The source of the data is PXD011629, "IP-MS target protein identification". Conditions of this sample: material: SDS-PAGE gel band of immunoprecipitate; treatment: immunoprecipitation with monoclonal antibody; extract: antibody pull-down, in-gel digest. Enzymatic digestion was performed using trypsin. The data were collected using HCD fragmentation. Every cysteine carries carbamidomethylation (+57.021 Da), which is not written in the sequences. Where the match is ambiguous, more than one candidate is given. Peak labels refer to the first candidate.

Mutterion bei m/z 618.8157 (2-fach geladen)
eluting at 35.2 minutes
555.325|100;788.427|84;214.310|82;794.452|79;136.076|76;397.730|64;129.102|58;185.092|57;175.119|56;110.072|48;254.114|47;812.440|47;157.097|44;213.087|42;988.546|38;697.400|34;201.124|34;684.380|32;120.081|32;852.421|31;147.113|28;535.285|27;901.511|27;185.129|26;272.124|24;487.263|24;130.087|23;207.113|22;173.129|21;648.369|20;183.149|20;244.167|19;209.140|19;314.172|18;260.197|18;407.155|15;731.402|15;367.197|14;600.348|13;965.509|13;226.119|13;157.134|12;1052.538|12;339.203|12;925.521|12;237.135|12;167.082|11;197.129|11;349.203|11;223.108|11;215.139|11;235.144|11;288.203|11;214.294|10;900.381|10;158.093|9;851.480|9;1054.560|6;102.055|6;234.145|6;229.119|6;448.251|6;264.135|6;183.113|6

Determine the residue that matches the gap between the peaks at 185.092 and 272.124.
The gap equals 87.032 and corresponds to serine (S), which has a residue mass of 87.032.

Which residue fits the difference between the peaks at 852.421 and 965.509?
The match is leucine or isoleucine (L/I): gap 113.088, residue mass 113.084.

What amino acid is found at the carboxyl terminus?
Arginine (R).

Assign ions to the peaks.
- 175.119: y1 +R
- 448.251: y4 +TAT
- 535.285: y5 +S
- 648.369: y6 +L
- 852.421: y8 +GM[Oxidation]
- 965.509: y9 +L
- 1052.538: y10 +S
- 185.092: b2 +SP
- 272.124: b3 +S
- 158.093: y1-NH3
- 731.402: y7-CH4SO
- 788.427: y8-CH4SO
- 901.511: y9-CH4SO
- 988.546: y10-CH4SO
- 167.082: b2-H2O
- 254.114: b3-H2O
- 367.197: b4-H2O
- 157.097: a2

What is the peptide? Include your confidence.
SPSLGM[Oxidation]LSTATR
Reliability: almost certain, 99%
Could also be: none close

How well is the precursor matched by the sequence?
The expected m/z is 618.8163, making the error -0.9 ppm.